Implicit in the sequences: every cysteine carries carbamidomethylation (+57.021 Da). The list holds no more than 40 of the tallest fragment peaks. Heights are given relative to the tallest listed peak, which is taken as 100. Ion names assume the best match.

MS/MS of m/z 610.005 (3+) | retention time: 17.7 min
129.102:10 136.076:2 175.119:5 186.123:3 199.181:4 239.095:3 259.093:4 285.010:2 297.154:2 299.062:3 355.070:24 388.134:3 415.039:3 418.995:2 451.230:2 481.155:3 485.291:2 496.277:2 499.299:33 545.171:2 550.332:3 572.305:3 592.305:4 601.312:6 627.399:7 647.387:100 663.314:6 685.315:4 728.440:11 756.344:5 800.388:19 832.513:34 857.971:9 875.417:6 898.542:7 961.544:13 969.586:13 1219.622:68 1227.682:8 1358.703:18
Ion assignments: 175.12: y1 +R | 499.30: y4 +PVQ | 627.40: y5 +K | 728.44: y6 +T | 898.54: y8 +GL | 969.59: y9 +A | 485.29: y9^2 | 1227.68: y11 +EE | 1358.70: y12 +M | 857.97: y15^2 +LDK | 601.31: b11^2 | 592.31: b11-H2O^2 | 199.18: a2
Best hit: ILDKMEEAGLTKPVQR 99%
Formula: C79H138N22O25S
Theoretical neutral mass: 1826.9924 Da
Bonds covered: 9 of 15
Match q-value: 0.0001
From protein: ABC transporter domain-containing protein (CHLRE_11g467781v5, A0A2K3D802)
Organism: Chlamydomonas reinhardtii
Measured neutral mass: 1826.993 Da
Stretches of unproven order: L2-K4, G9-L10, P13-Q15

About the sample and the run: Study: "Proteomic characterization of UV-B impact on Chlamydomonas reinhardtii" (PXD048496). This sample is of Chlamydomonas reinhardtii origin. The sample: material: cells, membrane-enriched pellet; treatment: control (UV-B blocked); time: 16 h; medium: High Salt Medium. Protease: trypsin. The data come from Q Exactive HF.